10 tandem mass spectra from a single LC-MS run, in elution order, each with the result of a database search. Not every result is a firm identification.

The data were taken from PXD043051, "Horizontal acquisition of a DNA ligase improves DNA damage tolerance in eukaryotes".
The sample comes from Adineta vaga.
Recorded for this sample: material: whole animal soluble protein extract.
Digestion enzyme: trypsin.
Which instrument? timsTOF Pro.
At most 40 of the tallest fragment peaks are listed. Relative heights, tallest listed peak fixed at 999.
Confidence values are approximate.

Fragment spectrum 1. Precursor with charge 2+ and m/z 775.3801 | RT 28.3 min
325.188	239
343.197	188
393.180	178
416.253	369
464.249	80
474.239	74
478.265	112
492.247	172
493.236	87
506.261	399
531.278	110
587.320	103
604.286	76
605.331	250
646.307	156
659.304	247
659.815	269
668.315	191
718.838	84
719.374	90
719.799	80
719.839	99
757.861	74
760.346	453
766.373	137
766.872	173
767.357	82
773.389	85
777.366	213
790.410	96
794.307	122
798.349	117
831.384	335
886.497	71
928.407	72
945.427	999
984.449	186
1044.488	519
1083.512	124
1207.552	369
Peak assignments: none
Suggested sequence: none found

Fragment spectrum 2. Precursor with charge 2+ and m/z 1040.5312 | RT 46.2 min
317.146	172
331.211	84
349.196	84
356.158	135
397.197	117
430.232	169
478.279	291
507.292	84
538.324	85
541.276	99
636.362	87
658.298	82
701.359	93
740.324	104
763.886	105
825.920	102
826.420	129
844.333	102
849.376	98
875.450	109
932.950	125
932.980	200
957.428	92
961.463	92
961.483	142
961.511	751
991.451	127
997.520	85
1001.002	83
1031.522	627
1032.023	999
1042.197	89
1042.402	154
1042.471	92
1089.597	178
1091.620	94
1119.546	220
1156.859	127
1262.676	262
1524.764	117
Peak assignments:
y3: 331.211
y4: 478.279
y9: 961.511
y10: 1089.597
b3: 317.146
Suggested sequence: QSTAGVC[Carbamidomethyl]STPKPGLTDFVGR with an M+2 precursor (confidence 0.75) / anything else (confidence 0.25)

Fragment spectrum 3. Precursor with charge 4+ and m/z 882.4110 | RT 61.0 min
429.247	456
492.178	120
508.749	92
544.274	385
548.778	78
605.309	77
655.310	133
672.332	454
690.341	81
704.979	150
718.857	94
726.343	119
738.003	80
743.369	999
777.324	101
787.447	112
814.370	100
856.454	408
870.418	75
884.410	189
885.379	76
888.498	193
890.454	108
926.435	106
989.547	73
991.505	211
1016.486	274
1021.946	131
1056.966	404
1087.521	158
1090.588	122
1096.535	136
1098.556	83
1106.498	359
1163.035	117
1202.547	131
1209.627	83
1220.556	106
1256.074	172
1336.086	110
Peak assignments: none
Suggested sequence: unknown

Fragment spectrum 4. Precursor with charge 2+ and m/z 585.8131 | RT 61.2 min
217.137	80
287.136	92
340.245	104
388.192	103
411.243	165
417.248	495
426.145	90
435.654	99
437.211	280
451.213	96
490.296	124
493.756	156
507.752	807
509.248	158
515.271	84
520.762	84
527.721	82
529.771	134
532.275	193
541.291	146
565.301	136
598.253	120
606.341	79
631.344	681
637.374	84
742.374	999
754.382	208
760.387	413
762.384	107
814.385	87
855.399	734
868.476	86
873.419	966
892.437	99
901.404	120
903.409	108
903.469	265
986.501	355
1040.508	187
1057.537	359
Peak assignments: none
Suggested sequence: no reliable match

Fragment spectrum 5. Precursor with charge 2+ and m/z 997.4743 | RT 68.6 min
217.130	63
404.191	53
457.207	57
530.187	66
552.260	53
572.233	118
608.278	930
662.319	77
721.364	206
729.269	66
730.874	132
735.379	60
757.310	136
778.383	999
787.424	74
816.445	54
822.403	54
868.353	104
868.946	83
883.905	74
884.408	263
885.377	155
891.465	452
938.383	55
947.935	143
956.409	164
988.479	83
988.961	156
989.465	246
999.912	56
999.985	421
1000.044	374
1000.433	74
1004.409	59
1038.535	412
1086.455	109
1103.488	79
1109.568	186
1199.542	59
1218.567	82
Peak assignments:
y3: 404.191
y5: 608.278
y6: 721.364
y7: 778.383
y8: 891.465
y9: 1038.535
y10: 1109.568
y16^2: 883.905
y17^2: 947.935
b4: 457.207
b5: 572.233
b7: 757.310
b8: 885.377
b9: 956.409
b10: 1103.488
b8-NH3: 868.353
b9-H2O: 938.383
b10-NH3: 1086.455
b11-NH3: 1199.542
precursor-H2O^2: 988.479
precursor-NH3^2: 988.961
precursor-NH3^2+i: 989.465
Suggested sequence: VQNDN[Deamidated]GQQAFLGIGFNDR (confidence 0.95)
Molecular formula: C85H128N26O30 | Share of listed intensity explained: 70% | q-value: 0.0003

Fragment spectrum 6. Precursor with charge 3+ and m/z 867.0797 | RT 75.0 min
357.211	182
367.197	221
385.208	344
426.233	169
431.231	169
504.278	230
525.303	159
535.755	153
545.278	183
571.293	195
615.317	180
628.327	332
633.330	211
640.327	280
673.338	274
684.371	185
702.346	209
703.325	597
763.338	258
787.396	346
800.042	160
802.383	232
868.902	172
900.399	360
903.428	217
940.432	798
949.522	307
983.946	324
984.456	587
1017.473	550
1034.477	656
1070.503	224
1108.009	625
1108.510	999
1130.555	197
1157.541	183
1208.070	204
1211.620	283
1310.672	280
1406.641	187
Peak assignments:
y6: 763.338
y7: 900.399
y9: 1070.503
y9^2: 535.755
y12^2: 702.346
y16^2: 940.432
y17^2: 983.946
y18^2: 1034.477
y19^2: 1108.009
y20^2: 1157.541
y21^2: 1208.070
b4: 385.208
b6: 633.330
b4-H2O: 367.197
b6-H2O: 615.317
a4: 357.211
y17^2+i: 984.456
y19^2+i: 1108.510
Suggested sequence: PSTVFTSPSEYSFVGLHEEQAMR (confidence 0.90)
Molecular formula: C115H171N29O38S | Share of listed intensity explained: 54% | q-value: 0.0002 | Specificity: one end was not made by the enzyme

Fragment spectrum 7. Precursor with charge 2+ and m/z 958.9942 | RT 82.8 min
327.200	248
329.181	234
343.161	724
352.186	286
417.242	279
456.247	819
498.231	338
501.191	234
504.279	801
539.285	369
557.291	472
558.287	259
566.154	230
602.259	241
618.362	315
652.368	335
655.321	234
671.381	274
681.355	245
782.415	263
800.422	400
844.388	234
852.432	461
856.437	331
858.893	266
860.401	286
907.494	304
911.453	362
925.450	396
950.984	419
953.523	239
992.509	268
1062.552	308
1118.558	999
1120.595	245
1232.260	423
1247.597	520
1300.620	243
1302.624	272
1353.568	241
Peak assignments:
y3: 417.242
y4: 504.279
y10: 1118.558
y11: 1247.597
y15^2: 852.432
b3: 343.161
b4: 456.247
b5: 557.291
b8: 856.437
b12: 1300.620
b5-H2O: 539.285
b6-H2O: 652.368
Suggested sequence: NVELTLEGANQMISELR (confidence 0.75) / anything else (confidence 0.25)

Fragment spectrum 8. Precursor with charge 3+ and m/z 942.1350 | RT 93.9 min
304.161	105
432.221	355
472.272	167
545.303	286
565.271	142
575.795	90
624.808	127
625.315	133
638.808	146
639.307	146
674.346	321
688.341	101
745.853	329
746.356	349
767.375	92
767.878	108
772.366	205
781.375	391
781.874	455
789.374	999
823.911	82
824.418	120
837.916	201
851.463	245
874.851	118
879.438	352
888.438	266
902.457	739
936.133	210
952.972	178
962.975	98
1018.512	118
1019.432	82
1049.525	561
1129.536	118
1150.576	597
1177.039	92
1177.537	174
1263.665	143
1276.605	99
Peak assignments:
y2: 304.161
y3: 432.221
y4: 545.303
y5: 674.346
y6: 789.374
y7: 902.457
y8: 1049.525
y9: 1150.576
y9^2: 575.795
y10: 1263.665
b4: 472.272
b10: 1129.536
b10^2: 565.271
b11: 1276.605
b11^2: 638.808
b12^2: 688.341
b13^2: 745.853
b14^2: 781.375
b15^2: 837.916
b16^2: 888.438
b18^2: 1018.512
b14-H2O^2: 772.366
b16-H2O^2: 879.438
b17-H2O^2: 952.972
precursor-H2O^3: 936.133
b11^2+i: 639.307
b13^2+i: 746.356
b14^2+i: 781.874
Suggested sequence: LETKPESTND[Methyl]FVDALTFLDEIQER (confidence 0.35) / LETKPE[Methyl]STNDFVDALTFLDEIQER (confidence 0.35) / LE[Methyl]TKPESTNDFVDALTFLDEIQER (confidence 0.10) / anything else (confidence 0.20)
Same sequence; the site is what is uncertain.

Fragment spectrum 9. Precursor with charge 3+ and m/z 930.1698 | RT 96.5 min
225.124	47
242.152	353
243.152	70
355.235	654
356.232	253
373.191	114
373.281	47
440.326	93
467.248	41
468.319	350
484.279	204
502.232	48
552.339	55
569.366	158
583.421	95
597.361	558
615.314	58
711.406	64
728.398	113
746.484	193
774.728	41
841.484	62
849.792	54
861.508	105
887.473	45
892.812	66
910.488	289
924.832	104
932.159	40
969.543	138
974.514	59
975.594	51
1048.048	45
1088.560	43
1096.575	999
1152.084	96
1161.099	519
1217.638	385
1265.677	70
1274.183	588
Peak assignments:
y3: 373.281
y6: 746.484
y7: 861.508
y12^2: 711.406
y15^2: 910.488
y16^2: 974.514
y17^2: 1048.048
y18^2: 1096.575
y19^2: 1161.099
y20^2: 1217.638
y21^2: 1274.183
y21^3: 849.792
b2: 242.152
b3: 355.235
b4: 468.319
b5: 597.361
b7: 841.484
b8: 969.543
b19^2: 1152.084
y21-NH3^2: 1265.677
b2-NH3: 225.124
a4: 440.326
a5: 569.366
int. PFQ: 373.191
int. QLLE: 484.279
int. EPFQ: 502.232
Suggested sequence: LQLLEPFQPWDGKDFIDFP[Oxidation]ILIK (confidence 0.60) / anything else (confidence 0.40)

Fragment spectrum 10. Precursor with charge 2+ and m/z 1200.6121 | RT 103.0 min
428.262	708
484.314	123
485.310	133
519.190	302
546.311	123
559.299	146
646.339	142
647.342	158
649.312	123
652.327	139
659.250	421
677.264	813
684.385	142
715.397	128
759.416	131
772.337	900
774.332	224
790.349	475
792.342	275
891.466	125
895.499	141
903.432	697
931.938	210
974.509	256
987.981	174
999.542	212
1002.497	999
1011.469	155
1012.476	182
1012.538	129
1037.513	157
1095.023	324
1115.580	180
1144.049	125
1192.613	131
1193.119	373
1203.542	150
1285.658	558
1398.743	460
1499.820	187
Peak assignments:
y4: 428.262
y5: 559.299
y6: 646.339
y7: 759.416
y9: 974.509
y12: 1285.658
y13: 1398.743
b4: 519.190
b6: 677.264
b7: 790.349
b8: 903.432
b9: 1002.497
b10: 1115.580
b6-H2O: 659.250
b7-H2O: 772.337
Suggested sequence: C[Pyro-carbamidomethyl]DFIGTLIVLPDVSQLSMPGVR (confidence 0.70) / anything else (confidence 0.30)